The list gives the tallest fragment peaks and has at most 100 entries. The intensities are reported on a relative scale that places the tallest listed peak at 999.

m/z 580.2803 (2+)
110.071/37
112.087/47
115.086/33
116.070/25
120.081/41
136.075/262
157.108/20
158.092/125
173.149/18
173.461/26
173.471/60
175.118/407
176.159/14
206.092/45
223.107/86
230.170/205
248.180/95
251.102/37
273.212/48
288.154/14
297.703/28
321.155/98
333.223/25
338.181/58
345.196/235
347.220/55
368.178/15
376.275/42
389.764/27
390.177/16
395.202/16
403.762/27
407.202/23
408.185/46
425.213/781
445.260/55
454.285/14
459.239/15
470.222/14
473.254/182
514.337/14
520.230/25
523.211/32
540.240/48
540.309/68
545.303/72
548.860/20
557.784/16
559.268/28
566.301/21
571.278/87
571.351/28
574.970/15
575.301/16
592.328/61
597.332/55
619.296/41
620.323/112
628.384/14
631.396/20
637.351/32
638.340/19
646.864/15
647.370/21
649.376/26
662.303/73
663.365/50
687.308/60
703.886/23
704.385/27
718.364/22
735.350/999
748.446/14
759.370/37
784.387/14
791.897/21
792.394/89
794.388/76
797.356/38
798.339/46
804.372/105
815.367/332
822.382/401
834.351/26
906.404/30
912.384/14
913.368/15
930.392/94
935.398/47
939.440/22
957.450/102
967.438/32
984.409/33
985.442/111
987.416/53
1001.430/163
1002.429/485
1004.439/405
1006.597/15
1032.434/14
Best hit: [+229.1629]-DQFDSYR (prob. 99%)
Monoisotopic mass: 1158.5508 Da | Matched intensity: 64% | Backbone bonds with an ion: 6 of 6 | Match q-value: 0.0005 | Protein match: GTP-binding protein ypt5 (CTHT_0073810, G0SHY4) | Protein's organism: Chaetomium thermophilum | Order taken from the database: none
Fragment assignments:
imm R-NH3: 112.087
imm F: 120.081
imm Y: 136.075
y1-H2O+: 157.108
y1-NH3+: 158.092
y1+: 175.118
internal SY-CO: 223.107
cleaved tag: 230.170
internal SY: 251.102
y2-NH3+: 321.155
y2+: 338.181
b1+: 345.196
y3-H2O+: 407.202
y6++: 408.185
y3+: 425.213
a2+: 445.260
b2+: 473.254
y4-NH3+: 523.211
y4+: 540.240
parent-H2O++: 571.278
a3+: 592.328
b3+: 620.323
y5+: 687.308
b4+: 735.350
a5+: 794.388
y6-H2O+: 797.356
y6-NH3+: 798.339
b5-H2O+: 804.372
y6+: 815.367
b5+: 822.382
a6+: 957.450
b6-H2O+: 967.438
b6+: 985.442

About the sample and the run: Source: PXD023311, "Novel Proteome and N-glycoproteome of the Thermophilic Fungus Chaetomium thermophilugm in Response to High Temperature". Source species: Thermochaetoides thermophila. Recorded for this sample: strain: CGMCC 3.17990; material: mycelium; medium: CCM medium; time: 3 days growth; temperature: 30, 50 and 55 °C mixed in one TMT set; fraction: 5. The proteins were cleaved with trypsin. Instrument: Q Exactive Plus (fragmentation by HCD).